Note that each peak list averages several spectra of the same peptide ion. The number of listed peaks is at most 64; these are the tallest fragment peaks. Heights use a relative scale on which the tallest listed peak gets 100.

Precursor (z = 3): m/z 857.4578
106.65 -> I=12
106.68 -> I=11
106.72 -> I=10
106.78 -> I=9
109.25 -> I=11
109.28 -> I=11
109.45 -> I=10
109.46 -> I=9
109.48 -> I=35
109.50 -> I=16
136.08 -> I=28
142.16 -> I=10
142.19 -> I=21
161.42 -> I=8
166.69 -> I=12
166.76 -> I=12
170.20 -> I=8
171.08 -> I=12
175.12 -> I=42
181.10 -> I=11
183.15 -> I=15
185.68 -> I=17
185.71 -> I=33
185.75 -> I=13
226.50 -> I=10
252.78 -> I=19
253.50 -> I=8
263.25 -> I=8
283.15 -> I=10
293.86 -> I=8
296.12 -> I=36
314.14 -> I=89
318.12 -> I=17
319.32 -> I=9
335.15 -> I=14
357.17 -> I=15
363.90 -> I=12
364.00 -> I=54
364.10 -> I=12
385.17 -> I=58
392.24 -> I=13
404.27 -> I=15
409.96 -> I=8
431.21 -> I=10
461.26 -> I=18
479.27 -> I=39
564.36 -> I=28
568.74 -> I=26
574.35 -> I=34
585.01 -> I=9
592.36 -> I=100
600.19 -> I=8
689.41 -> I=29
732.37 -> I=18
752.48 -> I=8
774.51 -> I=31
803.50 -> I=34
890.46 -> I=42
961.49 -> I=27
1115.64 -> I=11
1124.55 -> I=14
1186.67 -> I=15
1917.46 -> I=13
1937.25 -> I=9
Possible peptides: {"[+304.2054]-SSLPIPTDAIFYAGTGNLLC[+57.0215]R": "almost certain, 99%"}
Theoretical neutral mass: 2569.3517 Da; Bond coverage: 12 of 20; Order not fixed by the main ion series: I5-D8, I10-F11, G14-T15, G16-L19
Peak assignments: 136.08 -> imm(Y), 175.12 -> y1, 296.12 -> internal-PTD-H2O, 314.14 -> internal-PTD, 318.12 -> y2-NH3, 335.15 -> y2, 385.17 -> internal-PTDA, 392.24 -> b1, 431.21 -> y3-NH3, 461.26 -> b2-H2O, 479.27 -> b2, 564.36 -> a3, 574.35 -> b3-H2O, 592.36 -> b3, 689.41 -> b4, 732.37 -> y6, 890.46 -> y8, 961.49 -> y9, 1115.64 -> b8, 1124.55 -> y10, 1186.67 -> b9

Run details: Sample from Arabidopsis thaliana. Precursor fragmentation: HCD.